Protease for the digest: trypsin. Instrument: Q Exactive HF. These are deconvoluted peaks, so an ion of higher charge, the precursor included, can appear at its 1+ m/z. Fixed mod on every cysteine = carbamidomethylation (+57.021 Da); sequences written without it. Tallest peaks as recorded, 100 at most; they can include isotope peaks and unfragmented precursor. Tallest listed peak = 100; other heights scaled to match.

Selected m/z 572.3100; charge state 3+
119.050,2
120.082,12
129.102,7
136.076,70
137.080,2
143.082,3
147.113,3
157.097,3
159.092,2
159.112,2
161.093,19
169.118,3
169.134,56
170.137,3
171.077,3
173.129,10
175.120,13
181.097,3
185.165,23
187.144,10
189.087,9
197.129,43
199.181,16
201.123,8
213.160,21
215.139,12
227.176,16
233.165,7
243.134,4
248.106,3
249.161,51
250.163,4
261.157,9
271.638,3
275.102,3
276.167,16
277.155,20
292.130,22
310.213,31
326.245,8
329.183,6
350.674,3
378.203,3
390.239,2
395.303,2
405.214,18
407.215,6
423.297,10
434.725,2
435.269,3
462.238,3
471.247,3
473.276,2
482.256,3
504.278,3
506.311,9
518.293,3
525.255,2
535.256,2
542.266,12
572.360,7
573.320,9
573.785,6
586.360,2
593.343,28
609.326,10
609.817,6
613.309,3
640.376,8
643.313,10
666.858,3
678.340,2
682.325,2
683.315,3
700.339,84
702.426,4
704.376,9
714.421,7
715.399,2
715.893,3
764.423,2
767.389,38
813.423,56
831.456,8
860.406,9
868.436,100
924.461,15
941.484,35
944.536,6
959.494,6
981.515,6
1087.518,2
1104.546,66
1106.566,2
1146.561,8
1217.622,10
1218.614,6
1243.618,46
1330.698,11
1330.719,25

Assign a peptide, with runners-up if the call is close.
TSPVLLYQIGTHETR [near certain]

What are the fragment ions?
136.08 Y immonium, 137.08 Y immonium 13C, 161.09 a2+, 171.08 b2-H2O+, 175.12 y1+, 189.09 b2+, 271.64 y4++, 276.17 y2+, 310.21 internal-PVL, 326.25 internal-VLL, 350.67 y6++, 390.24 internal-LLY, 405.21 y3+, 407.22 y7++, 423.30 internal-PVLL, 462.24 y8-H2O++, 471.25 y8++, 542.27 y4+, 586.36 internal-PVLLY, 609.33 y10++, 643.31 y5+, 682.33 y6-H2O+, 683.32 y6-NH3+, 700.34 y6+, 714.42 internal-PVLLYQ, 715.40 y12++, 813.42 y7+, 924.46 y8-NH3+, 941.48 y8+, 1087.52 y9-NH3+, 1104.55 y9+, 1217.62 y10+, 1330.72 y11+

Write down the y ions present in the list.
y1, y2, y3, y4, y5, y6, y7, y8, y9, y10, y11 and y12.